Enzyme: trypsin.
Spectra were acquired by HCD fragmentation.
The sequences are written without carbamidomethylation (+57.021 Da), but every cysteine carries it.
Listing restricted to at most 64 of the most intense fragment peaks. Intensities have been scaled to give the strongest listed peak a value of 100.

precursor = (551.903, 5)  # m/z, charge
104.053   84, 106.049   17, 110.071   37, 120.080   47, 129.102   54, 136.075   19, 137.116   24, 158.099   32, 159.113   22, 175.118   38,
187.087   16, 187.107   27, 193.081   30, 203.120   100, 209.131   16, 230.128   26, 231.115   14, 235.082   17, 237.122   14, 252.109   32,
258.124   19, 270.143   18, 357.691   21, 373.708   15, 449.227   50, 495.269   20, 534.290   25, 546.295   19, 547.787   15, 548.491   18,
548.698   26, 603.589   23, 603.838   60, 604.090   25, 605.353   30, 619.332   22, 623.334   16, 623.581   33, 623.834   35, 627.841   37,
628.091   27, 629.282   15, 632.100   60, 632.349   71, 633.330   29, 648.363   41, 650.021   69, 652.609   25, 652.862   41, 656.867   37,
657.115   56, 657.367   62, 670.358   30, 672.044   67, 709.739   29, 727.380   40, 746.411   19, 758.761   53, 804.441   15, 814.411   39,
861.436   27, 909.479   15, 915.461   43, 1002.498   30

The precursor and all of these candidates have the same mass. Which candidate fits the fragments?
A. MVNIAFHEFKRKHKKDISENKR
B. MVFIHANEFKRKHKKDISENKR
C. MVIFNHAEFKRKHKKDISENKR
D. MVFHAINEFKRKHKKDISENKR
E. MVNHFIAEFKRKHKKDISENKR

E fits best. Matched b and y ion counts: 14 for A, 13 for B, 14 for C, 14 for D and 18 for E.

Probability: 99%
Peak identities: 104.05 imm(M); 110.07 imm(H); 120.08 imm(F); 175.12 y1; 203.12 a2; 209.13 y3^2; 231.12 b2; 252.11 int NH; 373.71 y6^2; 495.27 y8^2; 546.30 y4; 548.49 prec-17^5; 605.35 y14^3; 619.33 y10-17^2; 627.84 y10^2; 629.28 b5; 632.35 b15^3; 633.33 y5; 648.36 y15^3; 672.04 y16^3; 709.74 y17^3; 746.41 y6; 758.76 y18^3; 804.44 y19^3; 861.44 y7